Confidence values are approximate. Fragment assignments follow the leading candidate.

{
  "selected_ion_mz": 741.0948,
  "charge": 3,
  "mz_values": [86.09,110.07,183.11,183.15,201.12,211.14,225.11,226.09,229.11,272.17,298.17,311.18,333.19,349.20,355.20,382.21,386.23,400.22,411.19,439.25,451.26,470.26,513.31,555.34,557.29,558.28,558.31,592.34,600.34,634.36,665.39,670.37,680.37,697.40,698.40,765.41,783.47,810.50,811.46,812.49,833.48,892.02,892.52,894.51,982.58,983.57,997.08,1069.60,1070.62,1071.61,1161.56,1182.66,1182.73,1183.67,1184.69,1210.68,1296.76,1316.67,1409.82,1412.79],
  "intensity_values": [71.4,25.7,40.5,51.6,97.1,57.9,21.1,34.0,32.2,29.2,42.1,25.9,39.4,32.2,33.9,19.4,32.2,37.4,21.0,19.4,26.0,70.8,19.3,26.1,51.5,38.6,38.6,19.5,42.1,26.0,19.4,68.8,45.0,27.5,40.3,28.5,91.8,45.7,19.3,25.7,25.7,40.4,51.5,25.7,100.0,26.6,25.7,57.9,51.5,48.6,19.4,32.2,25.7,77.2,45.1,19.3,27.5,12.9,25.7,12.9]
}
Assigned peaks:
86.09 → immonium L/I
272.17 → y2
382.21 → b3-H2O
400.22 → b3
513.31 → y4
600.34 → y5
811.46 → b14 2+
1184.69 → y10
1409.82 → y12
Best candidate: [Acetyl]-MLLPTTIQPQTARKSQLPR
Probability correct: 0.90
Chemical formula: C97H169N29O28S
Calculated monoisotopic mass: 2220.2413 Da
Intensity explained: 14%
Cleavages seen: 6 of 18
Source protein: Zinc finger protein 839 (ZNF839, A8K0R7)
Residues: 1-19
Taxon: Homo sapiens
Observed mass: 2220.263 Da
Residues the ladder does not order: M1-L3, P4-I7, Q8-P9, Q10-K14, Q16-L17, P18-R19

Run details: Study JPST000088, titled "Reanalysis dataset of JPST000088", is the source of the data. Sample species: Homo sapiens. Raw data were re-searched with three search engines and a combined score under target-decoy FDR control. Runs are repeated analyses of the same fibroblast line, with no experimental groups. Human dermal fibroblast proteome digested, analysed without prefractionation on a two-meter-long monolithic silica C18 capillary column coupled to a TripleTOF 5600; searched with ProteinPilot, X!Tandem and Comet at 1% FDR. Digestion of the proteins employed trypsin. Mass spectrometer: TripleTOF 5600.